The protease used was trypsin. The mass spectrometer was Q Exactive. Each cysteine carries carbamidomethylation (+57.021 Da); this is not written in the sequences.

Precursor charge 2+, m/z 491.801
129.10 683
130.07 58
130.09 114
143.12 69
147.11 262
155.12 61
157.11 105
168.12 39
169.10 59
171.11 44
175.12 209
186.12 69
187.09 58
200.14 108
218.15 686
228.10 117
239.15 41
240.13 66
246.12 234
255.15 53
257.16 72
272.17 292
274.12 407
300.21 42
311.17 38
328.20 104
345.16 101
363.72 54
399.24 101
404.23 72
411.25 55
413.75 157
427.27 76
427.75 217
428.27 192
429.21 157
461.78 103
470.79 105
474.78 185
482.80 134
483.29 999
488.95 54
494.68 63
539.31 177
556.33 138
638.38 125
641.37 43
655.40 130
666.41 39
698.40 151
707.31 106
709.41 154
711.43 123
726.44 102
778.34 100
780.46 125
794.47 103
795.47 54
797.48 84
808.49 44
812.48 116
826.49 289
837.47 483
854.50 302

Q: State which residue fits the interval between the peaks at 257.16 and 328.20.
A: The step is 71.04; alanine (A) has residue mass 71.04 and matches it.

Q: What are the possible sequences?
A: KGAAVQRPR
Chance of being right: 99%
Alternative assignments: none

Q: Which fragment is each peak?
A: 143.12 [internal-AV-CO], 157.11 [y1-H2O], 168.12 [b2-H2O], 169.10 [b2-NH3], 171.11 [internal-AV], 175.12 [y1], 186.12 [b2], 239.15 [b3-H2O], 240.13 [b3-NH3], 255.15 [y2-NH3], 257.16 [b3], 272.17 [y2], 300.21 [a4], 311.17 [b4-NH3], 328.20 [b4], 363.72 [y6++], 399.24 [y7++], 411.25 [y3-NH3], 427.27 [b5], 427.75 [y8++], 482.80 [parent-H2O++], 483.29 [parent-NH3++], 539.31 [y4-NH3], 556.33 [y4], 638.38 [y5-NH3], 655.40 [y5], 709.41 [y6-NH3], 711.43 [b7], 726.44 [y6], 780.46 [y7-NH3], 797.48 [y7], 837.47 [y8-NH3], 854.50 [y8]

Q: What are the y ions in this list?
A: y1, y2, y4, y5, y6, y7 and y8.